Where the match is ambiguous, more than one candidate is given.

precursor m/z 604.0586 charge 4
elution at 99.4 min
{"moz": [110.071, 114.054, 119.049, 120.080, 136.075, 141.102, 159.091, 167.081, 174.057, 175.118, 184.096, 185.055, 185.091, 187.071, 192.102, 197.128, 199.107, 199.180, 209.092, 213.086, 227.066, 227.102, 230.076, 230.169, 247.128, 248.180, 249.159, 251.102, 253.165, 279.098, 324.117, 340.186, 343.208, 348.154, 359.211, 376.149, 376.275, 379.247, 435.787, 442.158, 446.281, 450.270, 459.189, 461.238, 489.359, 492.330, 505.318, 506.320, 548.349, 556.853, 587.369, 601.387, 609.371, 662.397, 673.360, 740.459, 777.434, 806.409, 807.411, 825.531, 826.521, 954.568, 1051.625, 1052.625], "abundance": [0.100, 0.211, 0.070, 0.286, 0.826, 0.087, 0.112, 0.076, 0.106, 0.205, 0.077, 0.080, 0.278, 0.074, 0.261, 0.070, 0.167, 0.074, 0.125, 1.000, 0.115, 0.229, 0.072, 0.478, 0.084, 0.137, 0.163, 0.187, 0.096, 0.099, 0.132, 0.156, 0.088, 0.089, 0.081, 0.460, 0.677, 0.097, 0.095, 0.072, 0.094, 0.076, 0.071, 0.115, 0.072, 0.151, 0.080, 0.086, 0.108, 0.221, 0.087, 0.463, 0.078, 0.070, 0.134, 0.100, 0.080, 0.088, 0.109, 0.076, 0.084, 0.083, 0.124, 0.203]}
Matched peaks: 114.054 [b1] | 136.075 [immonium Y] | 230.169 [intact tag] | 253.165 [y4^3] | 340.186 [internal-PEL] | 376.149 [internal-PDY] | 376.275 [y1] | 379.247 [y4^2] | 435.787 [y5^2] | 442.158 [internal-DDNP] | 492.330 [y6^2] | 556.853 [y7^2] | 601.387 [y3] | 609.371 [internal-PELIR] | 662.397 [y9^2] | 740.459 [y4-NH3] | 777.434 [y11^2]
Hits:
#1 (+42.01)-AEPDYIEDDNPELIRPQK(+229.16) | very strong, 99%
Matched intensity: 40%
Cleavages seen: 9 of 17
From protein: Protein FAM107B (FAM107B, Q9H098)
Taxon: Homo sapiens

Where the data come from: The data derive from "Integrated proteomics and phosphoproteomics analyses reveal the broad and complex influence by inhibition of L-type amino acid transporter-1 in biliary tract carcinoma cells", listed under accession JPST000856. The sample was taken from Homo sapiens. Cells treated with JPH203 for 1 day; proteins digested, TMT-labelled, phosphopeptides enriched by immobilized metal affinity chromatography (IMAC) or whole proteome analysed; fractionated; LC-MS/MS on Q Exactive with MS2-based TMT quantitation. Conditions of this sample: strain: KKU-100; material: biliary tract cancer cells; extract: whole proteome. Proteolysis: trypsin. The mass spectrometer used for acquisition was Q Exactive.